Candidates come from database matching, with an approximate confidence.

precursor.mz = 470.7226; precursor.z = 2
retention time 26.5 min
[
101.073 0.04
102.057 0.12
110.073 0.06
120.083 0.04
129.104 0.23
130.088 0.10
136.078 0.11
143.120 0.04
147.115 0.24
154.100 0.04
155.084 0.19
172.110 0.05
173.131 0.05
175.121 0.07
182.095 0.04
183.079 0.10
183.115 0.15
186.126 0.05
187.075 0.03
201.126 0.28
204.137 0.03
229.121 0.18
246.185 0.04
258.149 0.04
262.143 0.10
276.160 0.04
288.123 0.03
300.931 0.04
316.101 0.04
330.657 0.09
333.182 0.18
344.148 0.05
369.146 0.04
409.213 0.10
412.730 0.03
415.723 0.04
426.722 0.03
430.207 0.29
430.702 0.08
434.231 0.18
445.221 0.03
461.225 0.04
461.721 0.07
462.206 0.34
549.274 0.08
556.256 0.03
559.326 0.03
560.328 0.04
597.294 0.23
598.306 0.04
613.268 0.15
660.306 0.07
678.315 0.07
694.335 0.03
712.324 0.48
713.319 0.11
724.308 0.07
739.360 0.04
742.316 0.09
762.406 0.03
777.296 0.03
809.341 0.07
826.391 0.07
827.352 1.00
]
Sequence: IDDYTGEK, probability 0.99
PTMs: none; Molecular formula: C40H61N9O17; Calculated monoisotopic mass: 939.4185 Da; Mass error: +12.9 ppm; Share of listed intensity explained: 58%; Bond coverage: 7 of 7; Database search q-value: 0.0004; Protein's organism: Carnobacterium divergens; Precursor neutral mass: 939.431 Da; Residues the ladder does not order: none
Peak labels:
[
101.073 0.04 "?"
102.057 0.12 "E immonium"
110.073 0.06 "?"
120.083 0.04 "?"
129.104 0.23 "y1-H2O"
130.088 0.10 "y1-NH3"
136.078 0.11 "Y immonium"
143.120 0.04 "?"
147.115 0.24 "y1"
154.100 0.04 "?"
155.084 0.19 "?"
172.110 0.05 "?"
173.131 0.05 "?"
175.121 0.07 "?"
182.095 0.04 "?"
183.079 0.10 "?"
183.115 0.15 "?"
186.126 0.05 "?"
187.075 0.03 "int. GE"
201.126 0.28 "a2"
204.137 0.03 "?"
229.121 0.18 "b2"
246.185 0.04 "?"
258.149 0.04 "y2-H2O"
262.143 0.10 "?"
276.160 0.04 "y2"
288.123 0.03 "int. TGE"
300.931 0.04 "?"
316.101 0.04 "?"
330.657 0.09 "?"
333.182 0.18 "y3"
344.148 0.05 "b3"
369.146 0.04 "?"
409.213 0.10 "?"
412.730 0.03 "?"
415.723 0.04 "?"
426.722 0.03 "?"
430.207 0.29 "?"
430.702 0.08 "?"
434.231 0.18 "y4"
445.221 0.03 "?"
461.225 0.04 "?"
461.721 0.07 "prec-H2O 2+"
462.206 0.34 "prec-NH3 2+"
549.274 0.08 "?"
556.256 0.03 "?"
559.326 0.03 "?"
560.328 0.04 "?"
597.294 0.23 "y5"
598.306 0.04 "?"
613.268 0.15 "?"
660.306 0.07 "?"
678.315 0.07 "?"
694.335 0.03 "?"
712.324 0.48 "y6"
713.319 0.11 "?"
724.308 0.07 "?"
739.360 0.04 "?"
742.316 0.09 "?"
762.406 0.03 "?"
777.296 0.03 "?"
809.341 0.07 "y7-H2O"
826.391 0.07 "?"
827.352 1.00 "y7"
]

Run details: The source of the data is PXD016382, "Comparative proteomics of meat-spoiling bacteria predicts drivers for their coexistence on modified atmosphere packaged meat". Conditions of this sample: material: bacterial cells; medium: meat simulation medium; time: exponential growth phase. Enzyme used for proteolysis: trypsin. MS instrument: Q Exactive HF-X | fragmentation: HCD.